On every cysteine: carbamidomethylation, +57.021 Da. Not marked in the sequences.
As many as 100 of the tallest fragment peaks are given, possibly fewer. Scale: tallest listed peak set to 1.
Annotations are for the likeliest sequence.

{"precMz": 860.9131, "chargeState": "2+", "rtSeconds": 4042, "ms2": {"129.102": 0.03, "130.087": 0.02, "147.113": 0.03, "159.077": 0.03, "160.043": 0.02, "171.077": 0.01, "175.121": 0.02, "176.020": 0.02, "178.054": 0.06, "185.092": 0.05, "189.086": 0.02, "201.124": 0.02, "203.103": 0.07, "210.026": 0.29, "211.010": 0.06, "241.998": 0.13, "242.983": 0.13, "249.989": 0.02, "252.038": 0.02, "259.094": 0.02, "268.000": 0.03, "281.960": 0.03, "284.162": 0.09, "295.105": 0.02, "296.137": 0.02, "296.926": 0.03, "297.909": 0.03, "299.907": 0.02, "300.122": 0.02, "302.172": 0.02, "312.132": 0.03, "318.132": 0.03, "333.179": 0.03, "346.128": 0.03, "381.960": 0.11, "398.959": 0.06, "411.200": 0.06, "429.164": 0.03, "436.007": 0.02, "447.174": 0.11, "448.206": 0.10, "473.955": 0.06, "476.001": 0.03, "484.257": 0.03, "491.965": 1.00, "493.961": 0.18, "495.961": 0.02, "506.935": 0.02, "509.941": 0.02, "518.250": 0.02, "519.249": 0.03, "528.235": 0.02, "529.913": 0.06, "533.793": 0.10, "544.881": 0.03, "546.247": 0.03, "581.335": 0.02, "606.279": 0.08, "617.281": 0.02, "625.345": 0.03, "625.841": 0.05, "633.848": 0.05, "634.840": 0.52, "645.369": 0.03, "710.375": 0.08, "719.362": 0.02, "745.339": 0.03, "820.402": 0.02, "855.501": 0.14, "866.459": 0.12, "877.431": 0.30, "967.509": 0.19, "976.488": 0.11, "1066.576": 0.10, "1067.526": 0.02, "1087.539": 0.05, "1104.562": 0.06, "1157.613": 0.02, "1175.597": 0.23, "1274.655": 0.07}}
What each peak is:
| m/z | ion |
|---|---|
| 129.102 | y1-H2O |
| 130.087 | y1-NH3 |
| 147.113 | y1 |
| 171.077 | b2-H2O |
| 189.086 | b2 |
| 284.162 | int(TIS-H2O) |
| 300.122 | b3-H2O |
| 302.172 | int(TIS) |
| 318.132 | b3 |
| 333.179 | y3 |
| 346.128 | int(SEE) |
| 429.164 | b4-H2O |
| 447.174 | b4 |
| 448.206 | y4 |
| 518.250 | a5 |
| 519.249 | y5 |
| 528.235 | b5-H2O |
| 546.247 | b5 |
| 606.279 | y6 |
| 617.281 | b6 |
| 719.362 | y7 |
| 745.339 | b7 |
| 820.402 | y8 |
| 877.431 | y9 |
| 976.488 | y10 |
| 1087.539 | y11-NH3 |
| 1104.562 | y11 |
| 1175.597 | y12 |
| 1274.655 | y13 |
Candidate sequences:
1) TSEEVAQVGTISAN(+0.98)GEK: confident, 99%
Mods: deamidation on N14
Formula: C70H117N19O31
Theoretical neutral mass: 1719.8163 Da
Precursor mass error: -2.7 ppm
Intensity explained: 28%
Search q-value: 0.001
Measured neutral mass: 1719.812 Da
Residues the ladder does not order: T1-S2, G15-E16

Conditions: enzyme=trypsin. The peptides were measured on Q Exactive.